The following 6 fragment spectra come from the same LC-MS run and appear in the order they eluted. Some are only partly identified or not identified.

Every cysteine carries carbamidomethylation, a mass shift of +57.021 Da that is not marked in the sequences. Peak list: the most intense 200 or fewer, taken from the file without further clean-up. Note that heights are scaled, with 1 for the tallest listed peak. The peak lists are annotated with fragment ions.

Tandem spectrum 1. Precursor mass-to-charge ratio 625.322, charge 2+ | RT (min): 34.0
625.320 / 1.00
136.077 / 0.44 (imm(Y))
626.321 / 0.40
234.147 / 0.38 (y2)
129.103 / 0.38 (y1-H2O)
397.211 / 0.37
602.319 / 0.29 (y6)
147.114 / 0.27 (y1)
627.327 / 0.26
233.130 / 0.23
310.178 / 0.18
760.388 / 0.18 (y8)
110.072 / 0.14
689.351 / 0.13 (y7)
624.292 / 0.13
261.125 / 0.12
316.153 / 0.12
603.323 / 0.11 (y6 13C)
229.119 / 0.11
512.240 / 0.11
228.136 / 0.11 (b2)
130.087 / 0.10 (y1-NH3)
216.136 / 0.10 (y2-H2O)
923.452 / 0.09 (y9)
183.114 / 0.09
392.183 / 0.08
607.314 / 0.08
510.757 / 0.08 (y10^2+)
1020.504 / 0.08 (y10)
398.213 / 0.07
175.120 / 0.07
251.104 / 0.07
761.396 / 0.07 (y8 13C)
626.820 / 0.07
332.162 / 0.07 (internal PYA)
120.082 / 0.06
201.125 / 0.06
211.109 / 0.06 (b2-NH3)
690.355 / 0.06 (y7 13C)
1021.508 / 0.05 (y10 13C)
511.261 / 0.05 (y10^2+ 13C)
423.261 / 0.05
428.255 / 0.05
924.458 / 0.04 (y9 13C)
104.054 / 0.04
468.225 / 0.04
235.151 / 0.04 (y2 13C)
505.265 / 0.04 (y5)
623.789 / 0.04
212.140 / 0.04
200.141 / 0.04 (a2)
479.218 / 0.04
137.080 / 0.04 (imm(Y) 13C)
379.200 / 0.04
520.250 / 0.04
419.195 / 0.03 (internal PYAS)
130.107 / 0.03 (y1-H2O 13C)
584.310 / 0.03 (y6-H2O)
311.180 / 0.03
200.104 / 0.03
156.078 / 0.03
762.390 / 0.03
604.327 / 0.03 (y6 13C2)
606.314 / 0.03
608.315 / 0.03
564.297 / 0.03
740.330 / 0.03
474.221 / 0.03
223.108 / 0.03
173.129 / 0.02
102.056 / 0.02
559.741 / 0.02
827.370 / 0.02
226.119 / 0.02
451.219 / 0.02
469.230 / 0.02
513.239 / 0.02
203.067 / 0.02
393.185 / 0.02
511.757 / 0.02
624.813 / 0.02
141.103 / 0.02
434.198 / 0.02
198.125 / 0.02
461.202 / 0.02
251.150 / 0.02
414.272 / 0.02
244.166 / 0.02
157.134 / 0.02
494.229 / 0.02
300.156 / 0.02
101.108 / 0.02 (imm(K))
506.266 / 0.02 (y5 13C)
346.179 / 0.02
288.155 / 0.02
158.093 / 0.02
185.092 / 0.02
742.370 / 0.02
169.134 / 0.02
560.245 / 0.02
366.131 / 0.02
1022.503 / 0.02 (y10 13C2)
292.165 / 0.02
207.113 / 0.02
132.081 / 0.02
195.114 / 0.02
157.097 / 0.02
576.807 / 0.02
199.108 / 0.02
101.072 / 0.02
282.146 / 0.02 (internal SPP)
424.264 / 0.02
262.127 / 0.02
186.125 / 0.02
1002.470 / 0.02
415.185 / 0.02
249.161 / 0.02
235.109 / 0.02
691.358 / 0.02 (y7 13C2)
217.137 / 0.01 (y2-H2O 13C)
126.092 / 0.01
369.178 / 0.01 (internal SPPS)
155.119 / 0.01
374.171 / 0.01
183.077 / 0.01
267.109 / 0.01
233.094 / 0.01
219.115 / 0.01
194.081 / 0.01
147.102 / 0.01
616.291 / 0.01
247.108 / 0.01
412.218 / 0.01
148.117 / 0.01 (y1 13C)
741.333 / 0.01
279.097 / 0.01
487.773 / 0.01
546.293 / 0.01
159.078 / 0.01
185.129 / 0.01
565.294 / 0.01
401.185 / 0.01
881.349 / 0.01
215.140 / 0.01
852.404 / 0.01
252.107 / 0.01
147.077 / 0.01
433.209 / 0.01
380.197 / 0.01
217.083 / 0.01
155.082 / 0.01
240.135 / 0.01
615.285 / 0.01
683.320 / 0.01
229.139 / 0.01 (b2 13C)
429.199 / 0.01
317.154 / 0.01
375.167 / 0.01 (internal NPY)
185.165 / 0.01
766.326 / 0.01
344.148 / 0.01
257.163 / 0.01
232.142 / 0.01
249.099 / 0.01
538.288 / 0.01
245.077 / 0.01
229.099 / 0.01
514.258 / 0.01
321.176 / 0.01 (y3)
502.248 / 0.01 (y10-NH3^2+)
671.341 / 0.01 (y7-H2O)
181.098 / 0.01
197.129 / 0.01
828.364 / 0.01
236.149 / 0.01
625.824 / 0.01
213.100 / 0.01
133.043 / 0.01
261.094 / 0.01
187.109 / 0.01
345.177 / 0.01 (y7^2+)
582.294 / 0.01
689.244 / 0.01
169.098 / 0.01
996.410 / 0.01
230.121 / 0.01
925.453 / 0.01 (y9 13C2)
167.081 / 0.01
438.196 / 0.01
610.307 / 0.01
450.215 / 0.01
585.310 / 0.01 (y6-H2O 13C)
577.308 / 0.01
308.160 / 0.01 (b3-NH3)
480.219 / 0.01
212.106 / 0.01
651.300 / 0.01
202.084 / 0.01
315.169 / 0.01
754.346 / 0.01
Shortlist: {"LNPYASPPSSSK selected as M+2": 0.99}

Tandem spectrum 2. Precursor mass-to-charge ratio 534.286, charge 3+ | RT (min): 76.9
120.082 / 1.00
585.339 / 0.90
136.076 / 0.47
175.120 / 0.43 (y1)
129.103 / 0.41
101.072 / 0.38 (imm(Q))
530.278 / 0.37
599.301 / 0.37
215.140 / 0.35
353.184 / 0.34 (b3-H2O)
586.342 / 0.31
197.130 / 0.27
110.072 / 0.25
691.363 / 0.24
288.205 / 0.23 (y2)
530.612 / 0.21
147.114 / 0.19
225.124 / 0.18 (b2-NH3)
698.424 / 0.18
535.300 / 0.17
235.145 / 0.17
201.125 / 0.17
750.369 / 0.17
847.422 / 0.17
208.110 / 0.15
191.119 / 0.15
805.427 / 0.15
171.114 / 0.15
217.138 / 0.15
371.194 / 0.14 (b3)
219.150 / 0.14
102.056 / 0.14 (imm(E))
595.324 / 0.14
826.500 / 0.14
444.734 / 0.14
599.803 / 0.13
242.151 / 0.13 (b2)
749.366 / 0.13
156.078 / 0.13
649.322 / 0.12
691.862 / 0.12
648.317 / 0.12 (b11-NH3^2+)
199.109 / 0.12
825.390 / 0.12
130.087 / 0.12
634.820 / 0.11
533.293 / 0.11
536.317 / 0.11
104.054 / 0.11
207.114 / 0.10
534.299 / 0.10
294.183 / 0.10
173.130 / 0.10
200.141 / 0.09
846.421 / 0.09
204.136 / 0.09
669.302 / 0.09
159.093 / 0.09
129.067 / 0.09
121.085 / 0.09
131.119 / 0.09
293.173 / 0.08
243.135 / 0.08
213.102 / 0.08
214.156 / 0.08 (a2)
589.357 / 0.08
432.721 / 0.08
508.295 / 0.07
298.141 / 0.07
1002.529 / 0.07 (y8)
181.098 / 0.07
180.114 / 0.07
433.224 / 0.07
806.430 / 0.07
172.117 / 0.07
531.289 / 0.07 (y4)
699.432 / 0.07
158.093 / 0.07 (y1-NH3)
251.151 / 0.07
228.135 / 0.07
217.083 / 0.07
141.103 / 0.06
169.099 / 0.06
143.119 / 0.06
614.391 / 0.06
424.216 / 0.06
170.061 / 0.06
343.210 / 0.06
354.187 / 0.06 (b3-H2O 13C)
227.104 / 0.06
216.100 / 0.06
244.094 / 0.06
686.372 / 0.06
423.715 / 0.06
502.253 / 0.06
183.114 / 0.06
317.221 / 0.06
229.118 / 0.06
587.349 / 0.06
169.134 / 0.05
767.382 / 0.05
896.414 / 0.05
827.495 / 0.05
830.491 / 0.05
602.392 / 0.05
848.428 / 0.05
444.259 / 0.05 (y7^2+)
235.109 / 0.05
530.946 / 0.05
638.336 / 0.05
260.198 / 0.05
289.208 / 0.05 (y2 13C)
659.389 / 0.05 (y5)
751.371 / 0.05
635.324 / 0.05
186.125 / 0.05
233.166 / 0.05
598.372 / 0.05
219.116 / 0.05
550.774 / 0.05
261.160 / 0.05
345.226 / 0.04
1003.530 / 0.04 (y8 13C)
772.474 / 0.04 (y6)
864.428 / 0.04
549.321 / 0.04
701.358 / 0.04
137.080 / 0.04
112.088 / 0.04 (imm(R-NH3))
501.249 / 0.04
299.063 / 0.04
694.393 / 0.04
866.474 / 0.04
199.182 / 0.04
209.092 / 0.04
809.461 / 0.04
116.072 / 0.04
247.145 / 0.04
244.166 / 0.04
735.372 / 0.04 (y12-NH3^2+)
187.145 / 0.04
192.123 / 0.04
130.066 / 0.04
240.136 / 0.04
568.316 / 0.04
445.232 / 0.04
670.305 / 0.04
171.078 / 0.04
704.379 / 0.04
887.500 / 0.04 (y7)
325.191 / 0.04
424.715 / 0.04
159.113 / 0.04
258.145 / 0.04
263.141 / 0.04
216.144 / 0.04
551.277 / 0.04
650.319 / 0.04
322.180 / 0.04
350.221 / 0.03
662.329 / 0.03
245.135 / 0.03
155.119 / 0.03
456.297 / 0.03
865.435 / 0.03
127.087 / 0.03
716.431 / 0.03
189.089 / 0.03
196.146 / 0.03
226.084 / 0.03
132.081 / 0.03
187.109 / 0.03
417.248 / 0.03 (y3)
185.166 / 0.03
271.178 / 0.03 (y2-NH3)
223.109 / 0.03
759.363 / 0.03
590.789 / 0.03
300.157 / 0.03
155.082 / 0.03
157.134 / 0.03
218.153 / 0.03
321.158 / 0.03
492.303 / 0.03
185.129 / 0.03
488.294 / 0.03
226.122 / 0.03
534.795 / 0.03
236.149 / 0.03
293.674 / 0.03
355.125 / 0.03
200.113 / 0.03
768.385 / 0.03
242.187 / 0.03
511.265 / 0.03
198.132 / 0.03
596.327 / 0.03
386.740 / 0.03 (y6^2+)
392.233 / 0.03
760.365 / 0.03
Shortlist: {"LQENIDDLKNELR selected as M+1": 0.90}

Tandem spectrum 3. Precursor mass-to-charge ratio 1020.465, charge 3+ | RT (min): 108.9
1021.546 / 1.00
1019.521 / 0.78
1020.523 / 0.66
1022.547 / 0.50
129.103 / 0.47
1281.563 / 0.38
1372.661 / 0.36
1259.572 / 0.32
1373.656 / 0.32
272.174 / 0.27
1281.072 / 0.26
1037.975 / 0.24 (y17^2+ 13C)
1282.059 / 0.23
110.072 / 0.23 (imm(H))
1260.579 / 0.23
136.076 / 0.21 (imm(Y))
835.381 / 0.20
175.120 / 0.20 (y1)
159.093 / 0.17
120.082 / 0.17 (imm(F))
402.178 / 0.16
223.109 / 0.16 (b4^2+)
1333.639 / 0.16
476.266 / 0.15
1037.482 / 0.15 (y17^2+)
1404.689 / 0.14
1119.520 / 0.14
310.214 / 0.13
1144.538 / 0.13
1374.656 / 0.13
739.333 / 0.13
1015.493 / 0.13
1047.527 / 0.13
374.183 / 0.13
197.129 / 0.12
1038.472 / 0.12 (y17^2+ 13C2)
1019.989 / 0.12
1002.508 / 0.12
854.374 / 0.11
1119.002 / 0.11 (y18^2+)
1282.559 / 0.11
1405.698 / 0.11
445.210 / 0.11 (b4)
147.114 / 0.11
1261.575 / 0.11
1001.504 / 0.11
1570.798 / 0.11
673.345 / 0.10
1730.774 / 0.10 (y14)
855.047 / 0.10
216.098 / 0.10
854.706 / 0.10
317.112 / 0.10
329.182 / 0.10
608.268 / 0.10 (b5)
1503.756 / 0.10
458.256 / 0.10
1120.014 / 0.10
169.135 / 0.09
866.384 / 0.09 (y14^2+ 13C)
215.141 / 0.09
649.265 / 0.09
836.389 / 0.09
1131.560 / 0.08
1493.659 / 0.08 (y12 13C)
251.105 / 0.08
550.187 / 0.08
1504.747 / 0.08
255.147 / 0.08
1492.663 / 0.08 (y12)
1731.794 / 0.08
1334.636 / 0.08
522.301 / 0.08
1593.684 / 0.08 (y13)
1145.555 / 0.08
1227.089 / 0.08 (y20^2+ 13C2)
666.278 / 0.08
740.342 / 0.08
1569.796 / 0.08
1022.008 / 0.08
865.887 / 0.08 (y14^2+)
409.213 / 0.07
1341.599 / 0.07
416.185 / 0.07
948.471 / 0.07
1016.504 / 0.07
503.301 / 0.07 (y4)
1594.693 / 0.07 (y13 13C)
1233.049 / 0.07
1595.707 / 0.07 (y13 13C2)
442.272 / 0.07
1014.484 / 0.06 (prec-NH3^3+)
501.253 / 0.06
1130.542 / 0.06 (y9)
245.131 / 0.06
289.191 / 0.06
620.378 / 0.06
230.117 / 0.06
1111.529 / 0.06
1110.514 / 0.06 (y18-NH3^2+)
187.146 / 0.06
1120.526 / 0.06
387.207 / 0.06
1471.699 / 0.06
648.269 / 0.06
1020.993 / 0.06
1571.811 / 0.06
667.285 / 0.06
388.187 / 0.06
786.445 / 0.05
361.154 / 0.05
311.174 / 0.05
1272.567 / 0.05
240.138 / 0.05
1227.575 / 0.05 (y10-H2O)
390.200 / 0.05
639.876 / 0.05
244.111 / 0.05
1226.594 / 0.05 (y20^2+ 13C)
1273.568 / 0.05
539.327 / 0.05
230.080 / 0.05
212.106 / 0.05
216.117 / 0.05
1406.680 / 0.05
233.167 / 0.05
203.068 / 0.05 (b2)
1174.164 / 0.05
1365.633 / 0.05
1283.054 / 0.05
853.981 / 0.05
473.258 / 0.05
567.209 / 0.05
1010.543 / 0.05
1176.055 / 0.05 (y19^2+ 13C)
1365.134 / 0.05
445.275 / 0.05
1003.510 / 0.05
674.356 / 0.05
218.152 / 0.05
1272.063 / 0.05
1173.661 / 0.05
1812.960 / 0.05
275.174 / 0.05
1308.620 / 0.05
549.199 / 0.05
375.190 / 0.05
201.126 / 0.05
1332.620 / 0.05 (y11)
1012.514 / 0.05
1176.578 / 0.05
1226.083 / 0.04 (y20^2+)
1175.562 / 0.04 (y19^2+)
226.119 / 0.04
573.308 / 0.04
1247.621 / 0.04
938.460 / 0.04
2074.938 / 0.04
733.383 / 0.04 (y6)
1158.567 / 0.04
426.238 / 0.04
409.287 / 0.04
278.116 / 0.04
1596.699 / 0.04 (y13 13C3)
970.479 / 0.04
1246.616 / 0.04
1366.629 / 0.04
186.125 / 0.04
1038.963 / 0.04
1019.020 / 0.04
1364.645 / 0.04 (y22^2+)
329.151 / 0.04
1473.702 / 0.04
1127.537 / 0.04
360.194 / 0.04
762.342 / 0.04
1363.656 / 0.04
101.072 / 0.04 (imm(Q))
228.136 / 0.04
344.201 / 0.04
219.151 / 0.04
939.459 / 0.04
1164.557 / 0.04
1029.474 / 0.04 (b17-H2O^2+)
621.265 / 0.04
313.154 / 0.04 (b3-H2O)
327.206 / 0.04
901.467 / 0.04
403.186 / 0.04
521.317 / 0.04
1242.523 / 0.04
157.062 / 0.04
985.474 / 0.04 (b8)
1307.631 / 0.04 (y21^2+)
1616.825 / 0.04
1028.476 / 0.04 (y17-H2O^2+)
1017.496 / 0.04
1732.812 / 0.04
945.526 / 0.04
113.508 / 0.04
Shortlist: {"SDKNYTLYPFVHTCSDFYSTESQLR selected as M+1": 0.60, "SDKN(deam)YTLYPFVHTCSDFYSTESQLR": 0.05, "other": 0.35}

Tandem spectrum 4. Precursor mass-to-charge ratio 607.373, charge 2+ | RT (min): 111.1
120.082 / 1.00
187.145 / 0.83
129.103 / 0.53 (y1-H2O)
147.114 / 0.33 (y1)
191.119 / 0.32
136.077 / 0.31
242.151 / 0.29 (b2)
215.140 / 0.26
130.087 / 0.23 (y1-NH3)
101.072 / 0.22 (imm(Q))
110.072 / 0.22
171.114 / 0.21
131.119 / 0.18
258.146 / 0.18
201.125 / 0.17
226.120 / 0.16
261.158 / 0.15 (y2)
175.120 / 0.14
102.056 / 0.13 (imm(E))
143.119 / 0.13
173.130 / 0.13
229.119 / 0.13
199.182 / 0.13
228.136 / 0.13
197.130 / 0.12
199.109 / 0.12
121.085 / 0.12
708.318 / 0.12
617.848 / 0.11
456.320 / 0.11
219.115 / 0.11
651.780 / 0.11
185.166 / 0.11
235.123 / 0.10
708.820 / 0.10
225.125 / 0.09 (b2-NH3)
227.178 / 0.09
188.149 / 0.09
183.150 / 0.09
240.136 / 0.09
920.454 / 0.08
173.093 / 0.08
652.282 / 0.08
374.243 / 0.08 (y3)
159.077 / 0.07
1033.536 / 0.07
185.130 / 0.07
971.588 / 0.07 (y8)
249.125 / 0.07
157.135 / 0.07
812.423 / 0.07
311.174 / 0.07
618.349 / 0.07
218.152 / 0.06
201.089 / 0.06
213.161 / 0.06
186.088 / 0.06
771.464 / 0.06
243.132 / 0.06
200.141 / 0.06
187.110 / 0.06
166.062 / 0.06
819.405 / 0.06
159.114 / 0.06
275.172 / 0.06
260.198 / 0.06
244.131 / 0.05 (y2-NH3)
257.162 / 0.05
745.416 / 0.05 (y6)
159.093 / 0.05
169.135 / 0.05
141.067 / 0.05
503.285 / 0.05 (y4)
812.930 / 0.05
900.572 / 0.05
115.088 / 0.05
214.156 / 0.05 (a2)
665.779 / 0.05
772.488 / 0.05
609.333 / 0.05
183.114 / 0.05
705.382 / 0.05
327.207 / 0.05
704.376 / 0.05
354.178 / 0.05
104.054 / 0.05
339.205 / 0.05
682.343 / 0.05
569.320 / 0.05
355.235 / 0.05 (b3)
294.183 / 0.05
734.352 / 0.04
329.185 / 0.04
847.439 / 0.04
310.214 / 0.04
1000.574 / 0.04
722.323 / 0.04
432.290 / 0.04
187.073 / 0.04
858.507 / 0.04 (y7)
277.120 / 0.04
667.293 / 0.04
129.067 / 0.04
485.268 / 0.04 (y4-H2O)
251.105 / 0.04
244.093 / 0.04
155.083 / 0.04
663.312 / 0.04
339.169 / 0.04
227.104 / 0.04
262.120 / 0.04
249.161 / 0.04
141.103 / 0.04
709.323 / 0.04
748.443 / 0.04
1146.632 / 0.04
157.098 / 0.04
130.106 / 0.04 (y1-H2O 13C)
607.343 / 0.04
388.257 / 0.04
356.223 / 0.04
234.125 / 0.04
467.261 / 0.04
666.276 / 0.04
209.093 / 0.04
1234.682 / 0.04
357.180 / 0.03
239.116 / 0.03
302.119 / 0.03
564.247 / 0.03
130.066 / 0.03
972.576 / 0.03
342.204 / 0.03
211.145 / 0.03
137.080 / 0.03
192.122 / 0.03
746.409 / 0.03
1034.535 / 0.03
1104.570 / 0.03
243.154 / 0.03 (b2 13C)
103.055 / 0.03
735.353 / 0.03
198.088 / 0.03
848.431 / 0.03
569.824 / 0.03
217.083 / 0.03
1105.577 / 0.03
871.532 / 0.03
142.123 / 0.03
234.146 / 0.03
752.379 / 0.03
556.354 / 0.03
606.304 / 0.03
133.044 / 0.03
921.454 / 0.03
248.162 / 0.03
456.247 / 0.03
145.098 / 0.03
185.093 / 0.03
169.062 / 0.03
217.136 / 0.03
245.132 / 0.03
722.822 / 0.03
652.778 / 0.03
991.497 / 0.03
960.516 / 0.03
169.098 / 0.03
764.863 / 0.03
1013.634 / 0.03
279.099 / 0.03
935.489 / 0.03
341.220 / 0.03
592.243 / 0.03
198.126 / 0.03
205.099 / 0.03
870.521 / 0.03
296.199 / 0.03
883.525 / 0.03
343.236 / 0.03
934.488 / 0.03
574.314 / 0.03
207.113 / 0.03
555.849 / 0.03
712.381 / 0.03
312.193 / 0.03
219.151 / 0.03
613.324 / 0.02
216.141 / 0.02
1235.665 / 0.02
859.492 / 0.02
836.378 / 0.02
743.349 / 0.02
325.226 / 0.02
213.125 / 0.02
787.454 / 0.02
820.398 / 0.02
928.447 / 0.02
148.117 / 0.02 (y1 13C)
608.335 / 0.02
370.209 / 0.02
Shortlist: {"LQLIEIELNK selected as M+1": 0.90}

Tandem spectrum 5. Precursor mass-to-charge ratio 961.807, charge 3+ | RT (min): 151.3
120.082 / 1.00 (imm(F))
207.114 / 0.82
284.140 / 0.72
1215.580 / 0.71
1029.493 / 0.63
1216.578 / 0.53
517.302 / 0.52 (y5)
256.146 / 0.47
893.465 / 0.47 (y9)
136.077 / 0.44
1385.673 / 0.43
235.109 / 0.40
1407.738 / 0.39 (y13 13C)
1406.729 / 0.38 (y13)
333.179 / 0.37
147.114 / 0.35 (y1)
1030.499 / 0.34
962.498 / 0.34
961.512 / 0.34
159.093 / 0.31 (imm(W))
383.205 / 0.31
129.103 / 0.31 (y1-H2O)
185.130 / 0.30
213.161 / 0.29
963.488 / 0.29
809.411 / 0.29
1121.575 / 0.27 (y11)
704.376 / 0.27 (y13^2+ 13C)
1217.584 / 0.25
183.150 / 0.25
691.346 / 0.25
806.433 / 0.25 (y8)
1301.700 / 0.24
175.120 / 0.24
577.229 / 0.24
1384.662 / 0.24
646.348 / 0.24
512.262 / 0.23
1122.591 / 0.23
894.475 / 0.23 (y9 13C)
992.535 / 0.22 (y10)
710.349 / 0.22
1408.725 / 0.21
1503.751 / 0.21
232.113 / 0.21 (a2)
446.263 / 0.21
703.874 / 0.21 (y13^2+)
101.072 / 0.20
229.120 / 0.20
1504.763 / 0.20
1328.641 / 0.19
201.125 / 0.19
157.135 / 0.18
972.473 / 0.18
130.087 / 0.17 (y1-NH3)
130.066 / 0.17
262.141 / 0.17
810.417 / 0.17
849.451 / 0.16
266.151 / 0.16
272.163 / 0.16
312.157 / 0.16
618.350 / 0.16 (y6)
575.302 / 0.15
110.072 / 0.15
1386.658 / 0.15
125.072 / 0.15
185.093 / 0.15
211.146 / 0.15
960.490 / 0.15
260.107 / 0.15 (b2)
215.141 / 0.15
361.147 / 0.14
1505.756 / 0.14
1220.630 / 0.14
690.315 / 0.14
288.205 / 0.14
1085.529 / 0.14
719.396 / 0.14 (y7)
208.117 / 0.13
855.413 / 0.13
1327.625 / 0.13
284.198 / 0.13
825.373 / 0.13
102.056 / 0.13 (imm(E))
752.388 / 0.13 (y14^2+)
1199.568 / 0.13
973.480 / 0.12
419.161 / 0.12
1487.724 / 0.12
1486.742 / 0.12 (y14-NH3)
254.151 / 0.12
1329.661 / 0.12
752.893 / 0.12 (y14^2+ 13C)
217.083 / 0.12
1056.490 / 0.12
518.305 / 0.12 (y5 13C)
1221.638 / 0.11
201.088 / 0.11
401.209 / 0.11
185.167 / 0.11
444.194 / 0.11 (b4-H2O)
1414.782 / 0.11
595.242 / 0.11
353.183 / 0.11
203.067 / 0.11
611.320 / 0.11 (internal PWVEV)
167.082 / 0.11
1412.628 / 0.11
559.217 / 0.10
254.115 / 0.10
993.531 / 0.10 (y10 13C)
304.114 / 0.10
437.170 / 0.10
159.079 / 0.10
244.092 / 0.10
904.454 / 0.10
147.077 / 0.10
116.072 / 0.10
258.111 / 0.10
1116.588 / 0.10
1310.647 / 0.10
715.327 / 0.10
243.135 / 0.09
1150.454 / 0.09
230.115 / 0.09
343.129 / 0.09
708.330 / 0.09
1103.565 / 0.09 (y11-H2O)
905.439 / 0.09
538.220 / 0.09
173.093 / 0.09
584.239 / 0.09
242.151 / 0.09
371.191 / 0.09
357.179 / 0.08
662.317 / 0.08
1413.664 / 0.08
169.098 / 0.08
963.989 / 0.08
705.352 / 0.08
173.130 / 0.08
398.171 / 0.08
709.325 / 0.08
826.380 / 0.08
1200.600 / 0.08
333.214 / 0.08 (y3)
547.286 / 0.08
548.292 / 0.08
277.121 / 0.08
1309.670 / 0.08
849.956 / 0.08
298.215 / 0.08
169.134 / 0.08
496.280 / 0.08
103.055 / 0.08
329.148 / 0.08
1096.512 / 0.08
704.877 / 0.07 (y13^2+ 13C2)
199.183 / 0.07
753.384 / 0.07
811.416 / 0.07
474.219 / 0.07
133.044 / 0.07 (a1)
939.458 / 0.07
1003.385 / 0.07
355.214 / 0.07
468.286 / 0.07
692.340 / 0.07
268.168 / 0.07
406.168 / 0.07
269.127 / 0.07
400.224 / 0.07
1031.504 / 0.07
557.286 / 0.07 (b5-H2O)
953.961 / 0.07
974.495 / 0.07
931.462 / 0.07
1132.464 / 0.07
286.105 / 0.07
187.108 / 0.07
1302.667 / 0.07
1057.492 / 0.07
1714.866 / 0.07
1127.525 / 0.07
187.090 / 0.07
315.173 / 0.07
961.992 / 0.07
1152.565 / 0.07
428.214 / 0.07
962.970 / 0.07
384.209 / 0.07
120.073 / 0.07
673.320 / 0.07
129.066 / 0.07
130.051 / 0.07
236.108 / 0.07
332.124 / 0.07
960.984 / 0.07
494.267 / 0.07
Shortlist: {"CVTTLEDDSFPLPWVEVSSTTPSSVK selected as M+2": 0.90}

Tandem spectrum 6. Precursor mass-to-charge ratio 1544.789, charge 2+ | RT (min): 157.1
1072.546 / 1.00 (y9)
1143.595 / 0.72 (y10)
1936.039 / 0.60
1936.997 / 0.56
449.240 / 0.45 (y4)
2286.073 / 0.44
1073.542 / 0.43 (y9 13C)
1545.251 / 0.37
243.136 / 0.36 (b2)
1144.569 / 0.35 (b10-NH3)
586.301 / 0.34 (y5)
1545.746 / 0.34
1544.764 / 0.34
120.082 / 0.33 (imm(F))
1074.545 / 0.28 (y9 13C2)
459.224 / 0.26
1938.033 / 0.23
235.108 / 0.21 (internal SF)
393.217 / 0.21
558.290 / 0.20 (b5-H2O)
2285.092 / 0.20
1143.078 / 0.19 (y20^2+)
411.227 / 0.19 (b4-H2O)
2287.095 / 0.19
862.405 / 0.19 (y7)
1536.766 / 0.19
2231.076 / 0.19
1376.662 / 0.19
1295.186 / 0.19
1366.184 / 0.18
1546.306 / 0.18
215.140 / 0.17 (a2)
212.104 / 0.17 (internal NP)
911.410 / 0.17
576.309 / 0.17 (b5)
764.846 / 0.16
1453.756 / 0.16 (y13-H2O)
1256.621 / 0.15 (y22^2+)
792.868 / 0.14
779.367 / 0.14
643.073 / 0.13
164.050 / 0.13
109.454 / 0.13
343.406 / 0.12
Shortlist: {"ELVSFLNPNFNNNLNTLAPIFEHSQSK selected as M+1": 0.90}

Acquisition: The biological source of the sample is Candida albicans. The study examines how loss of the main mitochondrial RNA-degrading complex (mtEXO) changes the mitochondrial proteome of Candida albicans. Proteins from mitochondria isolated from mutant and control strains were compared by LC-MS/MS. Sample conditions: material: isolated mitochondria; extract: FASP trypsin digest. The enzyme used for digestion was trypsin. Spectra were recorded on LTQ Orbitrap Elite using HCD fragmentation.